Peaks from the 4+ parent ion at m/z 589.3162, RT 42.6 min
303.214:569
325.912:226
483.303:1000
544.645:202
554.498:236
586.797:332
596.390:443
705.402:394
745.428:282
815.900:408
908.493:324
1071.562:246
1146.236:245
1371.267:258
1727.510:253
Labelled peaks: y2 +KR (303.214) | y6 (745.428) | y7 +Y (908.493) | y8 +Y (1071.562) | y9^2 +T (586.797) | y13^2 (815.900) | b5 (483.303) | b6 +L (596.390)
Interpretation: ARGVVLQDTLETYYDLVDKR
How sure: probable
Other contenders: none
Molecular formula: C104H168N28O34; Mass error: +3.4 ppm; Bond coverage: 8 of 19; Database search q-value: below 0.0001; Protein match: 4-hydroxyphenylpyruvate dioxygenase (hppD, A0A7Y4IEA7); Residues: 258-277; Taxon: Myxococcus xanthus; Precursor neutral mass: 2353.236 Da; Residues the ladder does not order: A1-V5, D8-E11, D15-D18, K19-R20

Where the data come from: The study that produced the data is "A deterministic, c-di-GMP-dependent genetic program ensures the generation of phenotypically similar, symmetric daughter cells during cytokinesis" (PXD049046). The sample under study is from Myxococcus xanthus. Cells with biotin 100 µM and cephalexin 35 µg/ml for 4 h; RIPA lysis, streptavidin bead enrichment, on-bead trypsin digest, C18 desalting; nanoLC C18 40 min gradient, Orbitrap Exploris 480, data-dependent acquisition. Enzyme used for proteolysis: trypsin. Peptides were fragmented with HCD and the spectra were recorded on Orbitrap Exploris 480.